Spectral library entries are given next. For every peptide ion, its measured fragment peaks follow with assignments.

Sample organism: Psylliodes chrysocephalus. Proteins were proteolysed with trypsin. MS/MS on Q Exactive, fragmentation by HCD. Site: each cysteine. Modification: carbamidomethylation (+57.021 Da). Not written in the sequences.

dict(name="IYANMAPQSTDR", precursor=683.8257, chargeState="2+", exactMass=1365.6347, peaks=[(129.10, 17.2), (136.08, 43.0, "Imm-Y"), (147.11, 11.3), (175.12, 24.4, "y1"), (187.14, 39.1), (197.13, 37.1), (215.14, 36.6), (244.13, 23.3), (249.16, 68.0, "a2"), (268.17, 49.9), (277.15, 48.9, "b2"), (286.17, 15.3), (317.13, 13.7, "ANM internal"), (343.20, 21.3), (348.19, 12.0, "b3"), (349.15, 13.7, "YAN internal"), (357.21, 34.1), (511.20, 14.8), (540.73, 19.2), (544.25, 19.9), (576.25, 37.6, "b5-NH3"), (578.24, 14.4), (594.77, 18.7), (626.77, 39.5), (642.23, 16.8), (651.31, 34.6), (703.34, 100.0, "y6"), (715.30, 16.1), (774.37, 52.9, "y7"), (779.30, 29.8), (846.34, 24.0), (905.42, 17.8, "y8"), (910.34, 35.8), (945.41, 13.7), (1009.41, 19.4), (1019.46, 26.5, "y9"), (1080.44, 14.4), (1087.49, 18.6), (1090.49, 53.9, "y10"), (1151.49, 21.5)])
Confidence: firm

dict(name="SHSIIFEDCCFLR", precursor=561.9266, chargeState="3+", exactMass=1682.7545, peaks=[(120.08, 100.0, "Imm-F"), (129.10, 14.5), (133.04, 17.2, "Imm-C(cam)"), (136.08, 22.0), (147.11, 15.0), (175.12, 47.6, "y1"), (183.15, 17.8), (211.14, 14.2), (212.10, 74.8), (225.10, 28.0, "b2"), (233.17, 17.4), (265.12, 14.5), (282.18, 12.0), (283.14, 14.1), (288.20, 17.1, "y2"), (294.12, 16.2, "b3-H2O"), (297.19, 69.2), (312.13, 20.2, "b3"), (323.21, 15.4), (325.19, 41.5), (351.20, 25.4), (368.23, 77.6), (396.22, 95.9), (407.20, 29.2, "b4-H2O"), (425.21, 34.0, "b4"), (435.27, 32.3, "y3"), (447.26, 22.8), (463.25, 34.4), (538.30, 48.8, "b5"), (595.30, 52.5, "y4"), (616.37, 16.6), (675.34, 21.7), (685.37, 17.9, "b6"), (708.38, 13.7), (730.41, 14.7), (755.33, 31.5, "y5"), (788.42, 19.7), (870.36, 40.1, "y6"), (925.48, 13.7), (999.40, 12.2, "y7")])
Confidence: firm

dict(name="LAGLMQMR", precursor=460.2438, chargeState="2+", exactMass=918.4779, peaks=[(70.07, 7.7), (72.08, 11.6), (84.05, 6.5, "Imm-Q-NH3"), (84.08, 6.9), (86.10, 100.0, "Imm-L/I"), (104.05, 20.9, "Imm-M"), (120.08, 38.5), (129.10, 13.8), (130.09, 10.1), (136.08, 21.7), (143.12, 6.7), (147.11, 22.6), (157.13, 44.8, "a2"), (175.12, 13.1, "y1"), (185.13, 27.8, "b2"), (185.16, 5.0), (207.11, 11.5), (217.10, 4.6), (223.11, 6.4), (226.08, 5.7), (233.16, 8.4), (235.11, 5.2), (242.15, 18.3, "b3"), (260.20, 8.5), (261.16, 4.8), (330.11, 7.5), (338.22, 9.2), (428.22, 5.9), (434.22, 6.5, "y3"), (451.74, 5.1), (523.26, 4.8), (565.26, 20.1, "y4"), (585.33, 4.7), (624.83, 5.5), (670.33, 5.7), (675.43, 5.7), (684.40, 7.5), (735.36, 36.2, "y6"), (757.36, 5.1), (806.40, 15.4, "y7")])
Confidence: good

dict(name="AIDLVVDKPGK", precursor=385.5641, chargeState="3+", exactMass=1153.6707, peaks=[(86.10, 72.0, "Imm-L/I"), (120.08, 6.3), (129.10, 14.9, "y1-H2O"), (130.09, 5.4, "y1-NH3"), (136.08, 23.3), (143.12, 23.4), (147.11, 15.1, "y1"), (157.13, 100.0, "a2"), (171.11, 7.9), (171.15, 7.0, "VV-CO internal"), (175.12, 10.1), (185.13, 15.9, "b2"), (185.16, 8.1), (199.14, 4.2, "VV internal"), (201.12, 70.6, "ID-CO internal"), (226.12, 4.4), (229.12, 55.8, "ID internal"), (244.13, 9.2, "DK internal"), (246.18, 9.2), (247.14, 5.6), (250.12, 11.4), (273.12, 4.0), (283.17, 4.5, "y3-H2O"), (300.67, 52.6), (301.19, 35.1, "y3"), (304.16, 9.6), (315.13, 5.1), (328.19, 10.7, "DLV internal"), (368.19, 9.8), (371.73, 10.1, "y7²⁺"), (393.25, 21.2), (417.24, 5.5), (429.28, 11.7, "y4"), (485.78, 6.6, "y9²⁺"), (492.31, 10.9), (503.28, 5.2), (544.31, 21.5, "y5"), (600.34, 24.2), (643.38, 39.7, "y6"), (742.45, 24.6, "y7")])
Confidence: firm

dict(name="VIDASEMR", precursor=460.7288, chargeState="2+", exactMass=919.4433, peaks=[(70.07, 14.8), (72.08, 49.8, "Imm-V"), (84.04, 4.5, "Imm-E-H2O"), (84.08, 10.1), (86.10, 82.9, "Imm-L/I"), (101.07, 8.6), (102.05, 6.1, "Imm-E"), (115.09, 4.8), (120.08, 24.5), (129.10, 22.3), (136.08, 10.3), (143.12, 60.3), (147.11, 10.1), (171.11, 32.3), (173.09, 4.7), (175.12, 17.3, "y1"), (185.16, 100.0, "a2"), (201.12, 6.8, "ID-CO internal"), (213.16, 21.9, "b2"), (216.10, 7.9), (229.12, 6.6, "ID internal"), (233.16, 19.5), (249.16, 7.7), (261.16, 10.4), (300.15, 6.0), (306.16, 9.7, "y2"), (328.18, 5.5, "b3"), (338.67, 15.5), (358.18, 5.8), (404.23, 10.3), (475.26, 15.4), (522.24, 7.8, "y4"), (579.27, 5.7), (593.27, 15.6, "y5"), (622.33, 21.1), (662.30, 10.0), (676.31, 5.8), (708.30, 57.9, "y6"), (751.37, 23.5), (821.37, 4.9, "y7")])
Confidence: firm

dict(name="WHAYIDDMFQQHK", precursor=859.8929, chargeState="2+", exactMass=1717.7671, peaks=[(129.10, 3.2, "y1-H2O"), (147.11, 4.5, "y1"), (159.09, 13.5, "Imm-W"), (166.06, 7.4), (195.09, 5.8), (199.18, 6.4), (209.10, 8.3, "HA internal"), (224.12, 14.2), (266.16, 5.6, "y2-H2O"), (284.17, 12.9, "y2"), (296.15, 9.8, "a2"), (307.12, 22.9), (324.15, 100.0, "b2"), (359.17, 9.0), (394.22, 3.3, "y3-H2O"), (395.18, 36.2, "b3"), (412.23, 4.8, "y3"), (483.25, 3.7), (540.29, 3.8, "y4"), (558.24, 9.1, "b4"), (600.33, 3.9), (671.33, 4.9, "b5"), (687.36, 4.3, "y5"), (766.85, 21.5, "y12²⁺"), (777.84, 4.6, "b12-H2O²⁺"), (818.40, 9.4, "y6"), (842.36, 4.7), (842.87, 7.8), (850.89, 3.3, "p-H2O²⁺"), (851.38, 18.3, "p-NH3²⁺"), (933.42, 7.3, "y7"), (1048.45, 13.6, "y8"), (1161.53, 11.7, "y9"), (1249.52, 3.9), (1307.57, 5.4, "b10"), (1324.60, 23.2, "y10"), (1377.63, 4.8, "y11-H2O"), (1378.63, 4.8, "y11-H2O+i"), (1395.64, 40.7, "y11"), (1435.60, 3.4, "b11")])
Confidence: firm